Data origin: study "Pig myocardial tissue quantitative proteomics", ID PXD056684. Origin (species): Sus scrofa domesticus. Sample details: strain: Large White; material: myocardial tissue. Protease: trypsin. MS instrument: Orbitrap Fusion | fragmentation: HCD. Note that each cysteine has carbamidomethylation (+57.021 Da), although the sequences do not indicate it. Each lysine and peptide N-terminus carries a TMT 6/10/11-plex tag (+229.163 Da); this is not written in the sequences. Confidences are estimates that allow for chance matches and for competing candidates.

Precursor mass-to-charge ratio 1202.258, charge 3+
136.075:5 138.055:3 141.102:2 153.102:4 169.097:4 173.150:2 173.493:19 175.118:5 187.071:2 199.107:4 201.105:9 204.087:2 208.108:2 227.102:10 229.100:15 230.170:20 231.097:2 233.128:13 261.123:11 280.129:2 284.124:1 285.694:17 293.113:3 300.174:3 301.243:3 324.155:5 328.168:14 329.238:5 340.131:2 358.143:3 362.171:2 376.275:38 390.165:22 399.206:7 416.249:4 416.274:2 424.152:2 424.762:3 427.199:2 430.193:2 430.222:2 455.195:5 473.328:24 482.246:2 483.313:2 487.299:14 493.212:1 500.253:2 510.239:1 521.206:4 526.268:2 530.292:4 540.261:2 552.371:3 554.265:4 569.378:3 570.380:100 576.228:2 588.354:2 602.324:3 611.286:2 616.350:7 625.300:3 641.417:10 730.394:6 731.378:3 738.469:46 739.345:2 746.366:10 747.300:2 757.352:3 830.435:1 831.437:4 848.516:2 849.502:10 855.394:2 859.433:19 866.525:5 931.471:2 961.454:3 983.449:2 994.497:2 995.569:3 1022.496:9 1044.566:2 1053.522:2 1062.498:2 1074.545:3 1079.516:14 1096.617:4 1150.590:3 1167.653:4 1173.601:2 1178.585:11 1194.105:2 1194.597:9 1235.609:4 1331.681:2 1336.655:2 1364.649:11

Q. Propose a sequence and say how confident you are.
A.
* VSAENEYGVGEPYEMPEPMVATEQPAPPK [0.99]

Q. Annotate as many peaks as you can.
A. 136.075: immonium Y; 141.102: int. PA-CO; 169.097: int. PA; 187.071: int. GE; 199.107: int. EP-CO; 201.105: int. MP-CO; 227.102: int. EP; 229.100: int. MP; 230.170: intact tag; 231.097: int. TE; 233.128: int. PY-CO; 261.123: int. PY; 284.124: int. GEP; 285.694: y3++; 293.113: int. EY; 301.243: a1; 324.155: int. PEP; 328.168: int. PMV; 329.238: b1; 340.131: int. EMP-H2O; 358.143: int. EMP; 376.275: y1; 390.165: int. EPY; 399.206: int. PMVA; 416.274: b2; 424.152: int. YEM; 430.193: int. ATEQ; 455.195: int. MPEP; 473.328: y2; 500.253: int. PMVAT; 521.206: int. PYEM; 552.371: y3-H2O; 554.265: int. PEPMV; 570.380: y3; 588.354: a4; 616.350: b4; 625.300: int. PEPMVA; 641.417: y4; 730.394: b5; 738.469: y5; 747.300: int. PYEMPE; 831.437: a6; 849.502: y6-NH3; 859.433: b6; 866.525: y6; 994.497: a7; 995.569: y7; 1022.496: b7; 1062.498: b8-NH3; 1079.516: b8; 1096.617: y8; 1150.590: a9; 1167.653: y9; 1178.585: b9; 1235.609: b10; 1336.655: a11; 1364.649: b11
Apparently also in the isolation window: WNTDNTLGTEITVEDQLAR (2+), giving 175.118: y1; 487.299: y4; 530.292: b2; 602.324: y5; 746.366: b4; 830.435: y7; 961.454: b6; 1044.566: y9; 1074.545: b7; 1173.601: y10; 1331.681: y12